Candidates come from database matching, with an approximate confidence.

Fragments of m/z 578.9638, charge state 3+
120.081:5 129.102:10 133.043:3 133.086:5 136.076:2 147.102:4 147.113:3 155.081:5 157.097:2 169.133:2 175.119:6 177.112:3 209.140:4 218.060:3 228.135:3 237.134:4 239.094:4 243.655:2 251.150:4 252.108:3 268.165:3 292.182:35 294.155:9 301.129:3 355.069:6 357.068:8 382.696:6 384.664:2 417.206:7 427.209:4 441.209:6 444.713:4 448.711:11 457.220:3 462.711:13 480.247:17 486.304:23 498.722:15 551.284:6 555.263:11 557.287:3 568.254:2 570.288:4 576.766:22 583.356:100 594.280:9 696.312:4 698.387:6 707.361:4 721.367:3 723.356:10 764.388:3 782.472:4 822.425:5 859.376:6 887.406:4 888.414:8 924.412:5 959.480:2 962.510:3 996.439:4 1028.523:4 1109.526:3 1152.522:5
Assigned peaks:
* 129.102 = a1
* 133.043 = immonium C(cam)
* 136.076 = immonium Y
* 157.097 = b1
* 175.119 = y1
* 218.060 = internal GC(cam)
* 243.655 = y4^2
* 251.150 = internal HL
* 292.182 = y5^2
* 294.155 = b2
* 301.129 = internal HY
* 382.696 = b6^2
* 457.220 = b3
* 462.711 = b7^2
* 486.304 = y4
* 576.766 = b9^2
* 583.356 = y5
* 594.280 = b4
* 698.387 = y6
* 707.361 = b5
* 721.367 = y12^2
* 764.388 = b6
* 924.412 = b7
* 1028.523 = y9
* 1152.522 = b9
Likeliest peptide: (carb)-LHYHLGC(cam)LDPPLTR
ID confidence: high, 99%
Theoretical neutral mass: 1733.8672 Da | Mass error: +1.4 ppm | Explained intensity: 58% | Cleavages seen: 11 of 13 | Neutral mass: 1733.870 Da

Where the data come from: Organism of origin: Homo sapiens. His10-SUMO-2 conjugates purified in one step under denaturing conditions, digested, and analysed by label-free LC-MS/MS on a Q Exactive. Experimental condition: strain: U2OS; treatment: untreated; time: 0 h; extract: His10-SUMO-2 conjugate purification (denaturing). Cleavage enzyme: trypsin. The fragmentation method was HCD.